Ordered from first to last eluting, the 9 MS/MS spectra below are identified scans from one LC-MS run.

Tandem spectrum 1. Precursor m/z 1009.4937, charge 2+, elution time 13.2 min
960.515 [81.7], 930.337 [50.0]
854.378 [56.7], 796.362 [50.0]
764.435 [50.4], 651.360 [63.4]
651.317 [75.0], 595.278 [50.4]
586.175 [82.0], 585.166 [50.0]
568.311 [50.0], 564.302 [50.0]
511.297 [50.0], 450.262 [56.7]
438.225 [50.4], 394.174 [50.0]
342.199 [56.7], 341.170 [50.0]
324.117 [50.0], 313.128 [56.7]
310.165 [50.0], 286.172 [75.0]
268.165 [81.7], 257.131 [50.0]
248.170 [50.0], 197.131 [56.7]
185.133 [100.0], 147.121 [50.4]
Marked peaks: y2 at 248.170; y4 at 450.262; y5 at 564.302; y6 at 651.317; y7 at 764.435; y9 at 960.515; b2 at 185.133; b3 at 286.172; b3-H2O at 268.165; internal PVLSN at 511.297
Peptide: ALTANGSDGDGVPVLSNTTTK 0.90

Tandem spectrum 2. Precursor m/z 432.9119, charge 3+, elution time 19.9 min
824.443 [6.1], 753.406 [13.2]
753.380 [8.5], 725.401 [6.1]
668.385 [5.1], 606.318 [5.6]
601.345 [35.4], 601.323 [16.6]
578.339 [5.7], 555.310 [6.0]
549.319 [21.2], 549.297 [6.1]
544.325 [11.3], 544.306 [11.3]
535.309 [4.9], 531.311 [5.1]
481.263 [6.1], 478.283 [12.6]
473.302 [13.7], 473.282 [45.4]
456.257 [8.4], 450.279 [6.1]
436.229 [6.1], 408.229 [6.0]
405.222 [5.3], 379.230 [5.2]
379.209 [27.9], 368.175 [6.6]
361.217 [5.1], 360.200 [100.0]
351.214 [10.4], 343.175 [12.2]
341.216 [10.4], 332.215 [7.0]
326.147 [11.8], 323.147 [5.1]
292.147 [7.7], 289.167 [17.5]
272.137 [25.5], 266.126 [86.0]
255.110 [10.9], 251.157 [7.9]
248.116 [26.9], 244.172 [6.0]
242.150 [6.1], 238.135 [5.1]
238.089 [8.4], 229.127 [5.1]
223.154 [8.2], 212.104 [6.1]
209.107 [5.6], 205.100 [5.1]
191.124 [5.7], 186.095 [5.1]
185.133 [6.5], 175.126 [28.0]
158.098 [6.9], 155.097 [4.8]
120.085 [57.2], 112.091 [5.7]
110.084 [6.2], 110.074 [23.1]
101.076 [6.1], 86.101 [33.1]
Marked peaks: y2 at 289.167; y3 at 360.200; y4 at 473.282; y5 at 544.325; y6 at 601.345; b3 at 266.126; b4 at 379.209; b5 at 478.283; b6 at 549.319; b8 at 753.406; b9 at 824.443; y1-NH3 at 158.098; y2-NH3 at 272.137; y3-NH3 at 343.175; y4-NH3 at 456.257; b3-H2O at 248.116; b6-H2O at 531.311; a3 at 238.135; a4 at 351.214; a5 at 450.279; internal AL at 185.133; internal FG at 205.100; internal AH at 209.107; internal GAL at 242.150; imm(H) at 110.074; imm(R-NH3) at 112.091
Peptide: GAHIVAFGALANR 0.99

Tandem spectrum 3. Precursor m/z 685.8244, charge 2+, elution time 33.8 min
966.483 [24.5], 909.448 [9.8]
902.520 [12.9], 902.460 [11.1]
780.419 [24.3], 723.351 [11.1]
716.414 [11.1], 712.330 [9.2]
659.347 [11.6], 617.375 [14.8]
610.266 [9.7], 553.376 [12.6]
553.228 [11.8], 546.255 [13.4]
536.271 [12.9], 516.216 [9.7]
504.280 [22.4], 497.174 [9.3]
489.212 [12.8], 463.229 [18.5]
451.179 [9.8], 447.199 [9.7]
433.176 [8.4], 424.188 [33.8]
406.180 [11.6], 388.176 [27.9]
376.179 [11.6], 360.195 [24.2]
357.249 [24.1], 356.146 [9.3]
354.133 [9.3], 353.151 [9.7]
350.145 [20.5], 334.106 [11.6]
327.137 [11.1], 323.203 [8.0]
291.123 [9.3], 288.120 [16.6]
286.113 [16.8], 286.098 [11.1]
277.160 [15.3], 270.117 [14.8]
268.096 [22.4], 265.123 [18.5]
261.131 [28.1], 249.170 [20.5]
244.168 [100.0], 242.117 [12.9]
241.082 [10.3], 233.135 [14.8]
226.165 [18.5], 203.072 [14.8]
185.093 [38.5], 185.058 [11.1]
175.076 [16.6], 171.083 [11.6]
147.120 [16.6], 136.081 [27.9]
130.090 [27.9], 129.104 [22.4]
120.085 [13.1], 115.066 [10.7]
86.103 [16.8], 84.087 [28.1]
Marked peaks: y2 at 244.168; y3 at 357.249; y4 at 504.280; y5 at 617.375; y6 at 780.419; y7 at 909.448; y8 at 966.483; b2 at 203.072; y1-H2O at 129.104; y1-NH3 at 130.090; y5-CH4SO at 553.376; b2-H2O at 185.058; b3-H2O at 286.098; a2 at 175.076; internal TGE at 288.120; internal YIM(ox) at 424.188; internal TGEY at 451.179; internal EYIM(ox) at 553.228
Peptide: DSTTGEYIM(ox)IPK 0.99

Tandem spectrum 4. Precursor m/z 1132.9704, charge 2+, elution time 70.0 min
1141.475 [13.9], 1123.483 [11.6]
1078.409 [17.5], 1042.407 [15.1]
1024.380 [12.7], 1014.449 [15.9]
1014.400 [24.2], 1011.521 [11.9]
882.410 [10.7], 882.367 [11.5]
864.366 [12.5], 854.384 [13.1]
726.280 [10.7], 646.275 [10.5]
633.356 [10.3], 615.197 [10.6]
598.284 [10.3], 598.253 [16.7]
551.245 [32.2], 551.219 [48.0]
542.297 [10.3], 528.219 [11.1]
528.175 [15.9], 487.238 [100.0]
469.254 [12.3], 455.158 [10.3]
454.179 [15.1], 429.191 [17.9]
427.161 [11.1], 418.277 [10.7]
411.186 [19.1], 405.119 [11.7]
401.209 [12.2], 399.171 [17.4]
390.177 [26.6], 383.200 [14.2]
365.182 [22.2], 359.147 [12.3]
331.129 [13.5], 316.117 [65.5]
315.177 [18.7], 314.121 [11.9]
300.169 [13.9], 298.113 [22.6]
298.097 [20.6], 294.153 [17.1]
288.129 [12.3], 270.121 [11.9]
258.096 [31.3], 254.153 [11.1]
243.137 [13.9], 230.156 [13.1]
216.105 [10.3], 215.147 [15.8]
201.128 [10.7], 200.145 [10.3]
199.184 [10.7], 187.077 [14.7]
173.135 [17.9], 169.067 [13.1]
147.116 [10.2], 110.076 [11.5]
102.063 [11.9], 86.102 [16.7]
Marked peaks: y1 at 147.116; y2 at 294.153; y3 at 454.179; y4 at 551.219; y8 at 1078.409; b2 at 187.077; b3 at 316.117; b4 at 429.191; b5 at 542.297; y2-CH4SO at 230.156; y4-CH4SO at 487.238; y8-CH4SO at 1014.449; b2-H2O at 169.067; b3-H2O at 298.097; b4-H2O at 411.186; a3 at 288.129; a4 at 401.209; internal TDN at 331.129; internal PDW at 399.171; internal PDWE at 528.219
Peptide: EGEILVTDNTDPDWEPC(cam)M(ox)K 0.99

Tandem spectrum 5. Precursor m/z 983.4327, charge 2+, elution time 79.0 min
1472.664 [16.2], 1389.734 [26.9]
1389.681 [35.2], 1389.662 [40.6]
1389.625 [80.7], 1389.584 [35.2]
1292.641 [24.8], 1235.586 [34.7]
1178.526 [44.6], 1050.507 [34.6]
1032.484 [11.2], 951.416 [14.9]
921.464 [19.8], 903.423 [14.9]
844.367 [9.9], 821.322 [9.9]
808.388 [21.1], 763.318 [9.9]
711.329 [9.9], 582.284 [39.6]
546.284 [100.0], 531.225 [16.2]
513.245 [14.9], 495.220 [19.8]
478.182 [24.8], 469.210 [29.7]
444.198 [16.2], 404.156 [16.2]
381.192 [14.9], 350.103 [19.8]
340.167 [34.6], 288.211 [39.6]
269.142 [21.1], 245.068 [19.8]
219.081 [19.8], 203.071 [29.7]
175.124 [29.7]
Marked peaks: y1 at 175.124; y2 at 288.211; y4 at 546.284; y6 at 808.388; y7 at 921.464; y8 at 1050.507; y10 at 1178.526; y11 at 1235.586; y12 at 1292.641; y13 at 1389.662; y7-H2O at 903.423; y8-H2O at 1032.484; internal DSM(ox) at 350.103; internal PGGGAE at 469.210
Peptide: AGVDSM(ox)PGGGAEIFDEEIR 0.99

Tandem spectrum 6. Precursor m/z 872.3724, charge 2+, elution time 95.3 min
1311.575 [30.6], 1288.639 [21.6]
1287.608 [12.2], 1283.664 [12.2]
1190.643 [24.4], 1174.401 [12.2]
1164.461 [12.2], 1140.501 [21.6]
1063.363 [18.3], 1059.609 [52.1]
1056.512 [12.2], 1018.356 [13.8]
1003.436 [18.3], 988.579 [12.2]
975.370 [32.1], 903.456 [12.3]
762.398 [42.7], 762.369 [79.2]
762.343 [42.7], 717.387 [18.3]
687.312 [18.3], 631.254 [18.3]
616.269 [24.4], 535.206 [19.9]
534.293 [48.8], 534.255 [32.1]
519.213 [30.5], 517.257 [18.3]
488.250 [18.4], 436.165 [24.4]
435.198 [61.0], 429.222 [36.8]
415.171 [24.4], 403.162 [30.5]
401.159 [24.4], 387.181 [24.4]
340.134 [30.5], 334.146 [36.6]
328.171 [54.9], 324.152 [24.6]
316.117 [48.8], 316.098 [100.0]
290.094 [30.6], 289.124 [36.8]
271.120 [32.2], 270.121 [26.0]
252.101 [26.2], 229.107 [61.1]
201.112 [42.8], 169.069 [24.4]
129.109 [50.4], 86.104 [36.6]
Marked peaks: y3 at 435.198; y4 at 534.255; y6 at 762.369; y10 at 1311.575; y4-NH3 at 517.257; b3-H2O at 316.098; b4-H2O at 415.171; internal PMV at 328.171; internal C(cam)LE at 403.162; internal MVC(cam)Q at 519.213
Peptide: EGM(ox)VFC(cam)LEPMVC(cam)QK 0.90

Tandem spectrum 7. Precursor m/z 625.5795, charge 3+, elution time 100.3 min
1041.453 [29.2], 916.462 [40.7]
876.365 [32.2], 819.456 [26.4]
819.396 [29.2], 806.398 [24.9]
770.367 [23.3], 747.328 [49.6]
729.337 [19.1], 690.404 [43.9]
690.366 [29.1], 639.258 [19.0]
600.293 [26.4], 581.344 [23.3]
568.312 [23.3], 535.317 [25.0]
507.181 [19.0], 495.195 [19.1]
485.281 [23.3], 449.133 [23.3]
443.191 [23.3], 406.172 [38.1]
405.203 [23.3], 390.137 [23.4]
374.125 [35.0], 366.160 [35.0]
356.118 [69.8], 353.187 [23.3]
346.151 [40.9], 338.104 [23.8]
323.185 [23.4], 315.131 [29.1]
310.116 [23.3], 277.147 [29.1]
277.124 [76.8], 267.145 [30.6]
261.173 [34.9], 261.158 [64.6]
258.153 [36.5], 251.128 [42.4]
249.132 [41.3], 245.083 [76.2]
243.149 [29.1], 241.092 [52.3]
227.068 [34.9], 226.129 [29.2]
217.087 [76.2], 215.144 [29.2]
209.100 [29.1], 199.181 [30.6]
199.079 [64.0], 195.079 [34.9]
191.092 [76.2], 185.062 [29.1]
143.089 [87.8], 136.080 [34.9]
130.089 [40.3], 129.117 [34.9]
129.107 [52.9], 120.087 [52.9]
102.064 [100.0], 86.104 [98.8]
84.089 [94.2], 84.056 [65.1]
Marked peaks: y2 at 261.158; y6 at 747.328; y7 at 876.365; b3 at 366.160; b4 at 495.195; y1-H2O at 129.107; y1-NH3 at 130.089; y4-H2O at 485.281; y4-H2O 2+ at 243.149; y5-H2O at 600.293; y6-H2O at 729.337; a2 at 191.092
Peptide: SMFEEMDEEEDELNK 0.90

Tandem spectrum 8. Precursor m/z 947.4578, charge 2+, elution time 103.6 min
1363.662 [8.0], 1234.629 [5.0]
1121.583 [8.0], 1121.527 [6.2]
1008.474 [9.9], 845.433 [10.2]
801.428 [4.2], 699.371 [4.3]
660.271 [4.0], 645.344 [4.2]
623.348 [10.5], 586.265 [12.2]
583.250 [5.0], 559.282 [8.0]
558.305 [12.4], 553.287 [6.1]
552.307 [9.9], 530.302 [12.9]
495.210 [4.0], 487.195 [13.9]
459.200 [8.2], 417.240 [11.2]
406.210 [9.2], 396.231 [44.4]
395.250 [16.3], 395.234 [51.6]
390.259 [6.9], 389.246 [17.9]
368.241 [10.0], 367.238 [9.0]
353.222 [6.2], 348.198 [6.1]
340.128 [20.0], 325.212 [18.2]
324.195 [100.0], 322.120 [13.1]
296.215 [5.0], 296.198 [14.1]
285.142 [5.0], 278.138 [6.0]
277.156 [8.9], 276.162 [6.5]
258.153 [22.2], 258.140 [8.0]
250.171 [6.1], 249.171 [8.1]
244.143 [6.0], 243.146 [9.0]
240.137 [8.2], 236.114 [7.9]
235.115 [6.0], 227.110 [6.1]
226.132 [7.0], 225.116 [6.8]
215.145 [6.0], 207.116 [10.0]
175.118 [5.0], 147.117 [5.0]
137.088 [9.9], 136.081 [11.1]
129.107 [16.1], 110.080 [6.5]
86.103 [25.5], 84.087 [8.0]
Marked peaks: y1 at 175.118; y3 at 417.240; y5 at 645.344; y7 at 845.433; y8 at 1008.474; y9 at 1121.583; y10 at 1234.629; y11 at 1363.662; b6 at 660.271; y9-H2O 2+ at 552.307
Peptide: ASDKEEILYAEIDLER 0.90

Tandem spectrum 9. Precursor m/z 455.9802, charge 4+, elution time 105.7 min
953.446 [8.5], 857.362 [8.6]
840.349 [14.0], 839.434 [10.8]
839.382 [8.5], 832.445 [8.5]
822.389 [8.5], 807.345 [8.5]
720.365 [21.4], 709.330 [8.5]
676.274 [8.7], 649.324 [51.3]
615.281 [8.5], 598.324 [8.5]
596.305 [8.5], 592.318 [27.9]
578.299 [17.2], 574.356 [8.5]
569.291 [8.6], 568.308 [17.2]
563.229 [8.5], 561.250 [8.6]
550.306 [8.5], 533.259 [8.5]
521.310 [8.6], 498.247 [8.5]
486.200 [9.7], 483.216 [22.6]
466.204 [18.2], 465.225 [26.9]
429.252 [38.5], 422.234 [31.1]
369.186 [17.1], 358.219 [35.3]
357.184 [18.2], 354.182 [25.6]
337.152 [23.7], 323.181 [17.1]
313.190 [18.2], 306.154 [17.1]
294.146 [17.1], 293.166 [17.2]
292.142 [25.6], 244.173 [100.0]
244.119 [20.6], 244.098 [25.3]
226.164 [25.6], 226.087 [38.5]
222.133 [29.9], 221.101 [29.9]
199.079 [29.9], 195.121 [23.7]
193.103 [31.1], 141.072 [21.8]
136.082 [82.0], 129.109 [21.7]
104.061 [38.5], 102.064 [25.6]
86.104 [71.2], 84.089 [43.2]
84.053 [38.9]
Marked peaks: y2 at 244.173; y3 at 358.219; y4 at 429.252; y5 at 592.318; y6 at 649.324; y7 at 720.365; b11 2+ at 615.281; b3-H2O at 354.182; b4-H2O at 483.216; b5-H2O at 596.305; b7-H2O at 839.382; b7-NH3 at 840.349; b8-NH3 at 953.446; b10-NH3 2+ at 578.299; internal NEI at 357.184
Peptide: EKNEIENLMAGYANPK 0.90

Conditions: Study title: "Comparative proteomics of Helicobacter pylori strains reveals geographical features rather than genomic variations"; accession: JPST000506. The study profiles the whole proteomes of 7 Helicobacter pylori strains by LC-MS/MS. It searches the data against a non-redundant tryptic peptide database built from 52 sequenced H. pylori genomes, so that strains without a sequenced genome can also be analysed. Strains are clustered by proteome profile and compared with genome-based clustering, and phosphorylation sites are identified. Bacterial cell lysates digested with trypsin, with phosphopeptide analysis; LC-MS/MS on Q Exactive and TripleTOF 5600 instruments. Sample details: organism: Helicobacter pylori. Proteolysis was carried out with trypsin.